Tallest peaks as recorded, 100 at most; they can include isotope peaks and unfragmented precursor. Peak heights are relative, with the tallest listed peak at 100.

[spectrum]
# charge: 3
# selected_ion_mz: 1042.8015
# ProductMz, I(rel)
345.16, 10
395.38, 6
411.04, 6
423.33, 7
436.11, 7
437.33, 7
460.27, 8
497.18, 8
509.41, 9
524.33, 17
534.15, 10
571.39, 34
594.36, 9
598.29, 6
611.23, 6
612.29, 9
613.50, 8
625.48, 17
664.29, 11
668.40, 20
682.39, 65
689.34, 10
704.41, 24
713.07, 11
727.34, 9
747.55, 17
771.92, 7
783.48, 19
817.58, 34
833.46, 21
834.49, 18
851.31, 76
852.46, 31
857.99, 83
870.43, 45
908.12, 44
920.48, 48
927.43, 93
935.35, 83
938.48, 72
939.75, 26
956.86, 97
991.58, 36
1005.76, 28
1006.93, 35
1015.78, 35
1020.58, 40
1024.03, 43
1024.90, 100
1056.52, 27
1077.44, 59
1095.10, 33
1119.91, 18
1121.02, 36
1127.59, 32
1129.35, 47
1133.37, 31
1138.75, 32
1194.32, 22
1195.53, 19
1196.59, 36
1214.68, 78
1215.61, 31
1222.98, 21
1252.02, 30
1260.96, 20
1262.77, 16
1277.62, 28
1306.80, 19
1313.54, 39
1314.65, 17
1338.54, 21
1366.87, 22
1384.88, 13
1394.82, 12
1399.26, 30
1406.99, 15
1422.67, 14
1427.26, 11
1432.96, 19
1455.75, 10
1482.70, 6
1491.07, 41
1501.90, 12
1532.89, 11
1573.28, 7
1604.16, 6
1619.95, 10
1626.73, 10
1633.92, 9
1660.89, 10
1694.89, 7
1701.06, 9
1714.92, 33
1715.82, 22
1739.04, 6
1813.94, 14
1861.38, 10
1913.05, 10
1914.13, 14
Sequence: [Carbamidomethyl]-TSLTEDFSPESSYNVVVSAEGSTGTDDFK
Est. probability: 65%
Competing matches: none of these, 35%
Peak annotations:
- b_17²⁺, 956.86
- y_9, 927.43
- b_15²⁺, 857.99
- y_12, 1214.68
- b_7, 851.31
- b_8 or y_18²⁺, 938.48
- y_6, 682.39
- b_8-H2O, 920.48
- b_21²⁺, 1129.35
- y_8, 870.43
- b_28²⁺, 1491.07
- y_13, 1313.54
- y_12-H2O, 1196.59
- b_18-H2O²⁺, 991.58
- y_21²⁺, 1095.10
- b_15, 1714.92
- y_11, 1127.59
- y_22²⁺, 1138.75
- y_12+i, 1215.61
- b_7+i, 852.46
- b_24²⁺, 1252.02
- y_10, 1056.52
- b_6, 704.41
- b_15+i, 1715.82
- b_12, 1338.54
- b_23²⁺, 1222.98
- b_7-H2O, 833.46
- y_7, 783.48
- y_13+i, 1314.65
- y_4, 524.33
- y_15-H2O²⁺, 747.55
- b_16, 1813.94
- b_17+i, 1914.13
- y_26²⁺, 1384.88
- y_6-H2O, 664.29
- b_17, 1913.05
- b_4, 460.27

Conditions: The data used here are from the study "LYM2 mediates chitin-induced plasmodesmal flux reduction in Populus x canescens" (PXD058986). The sample was taken from Populus tremula x Populus alba. Conditions of this sample: strain: INRA 717-1B4; material: leaf; extract: chitin bead affinity pull-down, SDS-PAGE gel slice in-gel tryptic digest. Proteolysis was carried out with trypsin. For these measurements the instrument was LTQ Orbitrap Velos. Fragment m/z values are accurate only to about 0.5.